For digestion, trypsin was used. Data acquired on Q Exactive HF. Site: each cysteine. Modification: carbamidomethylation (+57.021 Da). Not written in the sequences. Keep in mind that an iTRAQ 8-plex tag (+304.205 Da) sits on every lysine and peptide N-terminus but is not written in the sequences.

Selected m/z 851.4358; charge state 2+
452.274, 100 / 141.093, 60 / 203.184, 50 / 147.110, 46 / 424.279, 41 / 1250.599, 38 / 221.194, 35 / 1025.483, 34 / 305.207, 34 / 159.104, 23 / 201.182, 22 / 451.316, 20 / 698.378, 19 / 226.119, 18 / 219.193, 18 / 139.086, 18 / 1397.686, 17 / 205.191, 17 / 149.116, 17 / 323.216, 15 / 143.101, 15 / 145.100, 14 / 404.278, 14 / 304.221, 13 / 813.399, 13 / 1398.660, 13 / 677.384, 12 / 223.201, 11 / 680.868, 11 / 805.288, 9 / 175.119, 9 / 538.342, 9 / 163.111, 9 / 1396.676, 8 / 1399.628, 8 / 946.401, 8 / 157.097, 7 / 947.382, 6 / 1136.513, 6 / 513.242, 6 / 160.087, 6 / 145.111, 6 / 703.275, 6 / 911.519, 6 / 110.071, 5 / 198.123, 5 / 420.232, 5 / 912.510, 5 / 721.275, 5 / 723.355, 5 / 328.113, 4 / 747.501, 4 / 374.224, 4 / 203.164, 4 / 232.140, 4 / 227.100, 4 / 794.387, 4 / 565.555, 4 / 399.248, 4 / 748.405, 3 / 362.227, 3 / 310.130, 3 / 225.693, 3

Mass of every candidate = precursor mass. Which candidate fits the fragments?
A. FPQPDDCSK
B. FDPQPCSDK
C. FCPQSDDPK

It's A: FPQPDDCSK. Matches among the b and y ions: 9 for A, 5 for B and 3 for C.

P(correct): 99%
Assignments: b1 (452.27), a1 (424.28), y8 (1250.60), y6 (1025.48), intact tag (305.21), y1 (451.32), y3 (698.38), y4 (813.40), b3 (677.38), y2 (538.34), y7-17 (1136.51), y6(2+) (513.24), int. PDD (328.11)